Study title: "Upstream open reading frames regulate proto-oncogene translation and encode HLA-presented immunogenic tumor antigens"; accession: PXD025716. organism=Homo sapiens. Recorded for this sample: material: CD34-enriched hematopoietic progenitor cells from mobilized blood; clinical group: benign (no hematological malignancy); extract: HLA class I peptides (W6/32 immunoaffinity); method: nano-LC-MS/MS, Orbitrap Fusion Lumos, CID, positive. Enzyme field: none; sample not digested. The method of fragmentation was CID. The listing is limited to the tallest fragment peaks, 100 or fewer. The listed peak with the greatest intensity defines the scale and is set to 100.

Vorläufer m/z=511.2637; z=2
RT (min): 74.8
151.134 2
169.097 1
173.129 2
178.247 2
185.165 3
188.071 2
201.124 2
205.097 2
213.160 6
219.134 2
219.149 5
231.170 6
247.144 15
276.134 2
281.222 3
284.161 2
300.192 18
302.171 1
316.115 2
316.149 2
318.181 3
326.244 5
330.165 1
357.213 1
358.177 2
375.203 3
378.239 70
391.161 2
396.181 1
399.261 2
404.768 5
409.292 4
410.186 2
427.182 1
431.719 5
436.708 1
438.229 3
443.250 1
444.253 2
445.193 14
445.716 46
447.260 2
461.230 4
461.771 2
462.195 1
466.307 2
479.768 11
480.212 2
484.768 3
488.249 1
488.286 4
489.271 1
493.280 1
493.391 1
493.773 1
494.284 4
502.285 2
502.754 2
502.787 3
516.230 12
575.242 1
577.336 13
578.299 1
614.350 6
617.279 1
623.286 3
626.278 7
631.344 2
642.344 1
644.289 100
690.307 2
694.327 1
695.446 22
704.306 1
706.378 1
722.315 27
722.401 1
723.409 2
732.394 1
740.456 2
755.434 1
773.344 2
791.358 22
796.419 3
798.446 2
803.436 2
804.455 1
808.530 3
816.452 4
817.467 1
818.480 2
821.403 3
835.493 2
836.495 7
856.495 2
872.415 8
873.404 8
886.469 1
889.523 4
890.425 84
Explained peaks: y2 at 231.170 | y3 at 378.239 | y5 at 577.336 | y6 at 706.378 | y7 at 821.403 | b2 at 201.124 | b3 at 316.149 | b4 at 445.193 | b5 at 516.230 | b6 at 644.289 | b7 at 791.358 | b8 at 890.425 | y2-H2O at 213.160 | y4-H2O at 488.286 | y4-NH3 at 489.271 | b4-H2O at 427.182 | b6-H2O at 626.278 | b7-H2O at 773.344 | b8-H2O at 872.415 | b8-NH3 at 873.404 | a2 at 173.129 | prec-NH3^2+ at 502.754 | internal-FV-CO at 219.149 | internal-FV at 247.144 | internal-QF at 276.134 | internal-DEA at 316.115 | internal-QFV at 375.203
Top candidate: SLDEAQFVL
Confidence: confident
Lower-ranked matches: none
Modified residues: none
Cleavages seen: 7 of 8
Protein match: Rho GTPase-activating protein 30 (ARHGAP30, Q7Z6I6)
Stretches of unproven order: S1-L2